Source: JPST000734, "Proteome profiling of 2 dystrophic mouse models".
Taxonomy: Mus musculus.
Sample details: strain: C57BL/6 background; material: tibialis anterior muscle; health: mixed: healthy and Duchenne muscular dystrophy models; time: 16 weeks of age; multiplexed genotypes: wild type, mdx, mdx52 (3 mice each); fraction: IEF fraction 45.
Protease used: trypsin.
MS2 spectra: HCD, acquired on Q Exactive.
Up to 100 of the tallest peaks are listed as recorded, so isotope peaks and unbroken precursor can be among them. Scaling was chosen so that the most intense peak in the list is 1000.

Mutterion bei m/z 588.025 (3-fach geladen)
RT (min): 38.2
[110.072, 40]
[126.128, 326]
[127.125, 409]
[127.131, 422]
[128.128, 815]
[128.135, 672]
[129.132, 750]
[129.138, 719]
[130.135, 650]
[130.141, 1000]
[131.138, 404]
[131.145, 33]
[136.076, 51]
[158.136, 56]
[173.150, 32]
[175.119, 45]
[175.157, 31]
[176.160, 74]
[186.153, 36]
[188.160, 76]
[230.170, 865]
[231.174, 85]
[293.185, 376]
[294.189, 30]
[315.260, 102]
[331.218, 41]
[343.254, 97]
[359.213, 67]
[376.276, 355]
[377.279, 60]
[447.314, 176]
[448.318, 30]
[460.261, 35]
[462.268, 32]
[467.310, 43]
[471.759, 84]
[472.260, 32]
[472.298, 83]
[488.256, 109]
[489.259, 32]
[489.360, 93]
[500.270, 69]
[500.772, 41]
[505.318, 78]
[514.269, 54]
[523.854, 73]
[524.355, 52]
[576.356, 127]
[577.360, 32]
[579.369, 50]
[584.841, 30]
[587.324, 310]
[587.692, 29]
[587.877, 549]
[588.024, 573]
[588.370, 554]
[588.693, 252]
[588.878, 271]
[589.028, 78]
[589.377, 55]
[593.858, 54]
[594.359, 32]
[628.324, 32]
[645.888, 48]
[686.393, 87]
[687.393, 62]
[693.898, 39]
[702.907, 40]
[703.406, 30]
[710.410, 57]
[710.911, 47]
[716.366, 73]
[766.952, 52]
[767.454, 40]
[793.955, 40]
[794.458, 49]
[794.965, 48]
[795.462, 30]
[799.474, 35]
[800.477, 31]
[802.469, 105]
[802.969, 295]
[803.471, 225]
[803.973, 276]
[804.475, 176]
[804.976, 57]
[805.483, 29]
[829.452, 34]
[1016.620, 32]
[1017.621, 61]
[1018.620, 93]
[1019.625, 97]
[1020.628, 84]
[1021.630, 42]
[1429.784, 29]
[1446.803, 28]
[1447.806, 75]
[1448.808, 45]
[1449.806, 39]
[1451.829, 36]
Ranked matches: {"(tmt)-IEDELK(tmt)AEK(tmt)": "almost certain, 99%"}
Monoisotopic mass: 1761.0493 Da
Share of listed intensity explained: 60%
Bonds covered: 7 of 8
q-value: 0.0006
Precursor neutral mass: 1761.053 Da
Order taken from the database: D3-E4
Matched peaks:
126.128: reporter ion
127.125: reporter ion
127.131: reporter ion
128.128: reporter ion
128.135: reporter ion
129.132: reporter ion
129.138: reporter ion
130.135: reporter ion
130.141: reporter ion
131.138: reporter ion
131.145: reporter ion
230.170: cleaved tag
231.174: cleaved tag isotope
315.260: a1
343.254: b1
376.276: y1
377.279: y1 isotope
467.310: y4(2+)
472.298: b2
505.318: y2
523.854: y5(2+)
524.355: y5(2+) isotope
576.356: y3
577.360: y3 isotope
579.369: y6-H2O(2+)
588.024: parent(3+)
593.858: b6(2+)
594.359: b6(2+) isotope
645.888: y7(2+)
693.898: b8(2+)
710.410: y8(2+)
710.911: y8(2+) isotope
716.366: b4
829.452: b5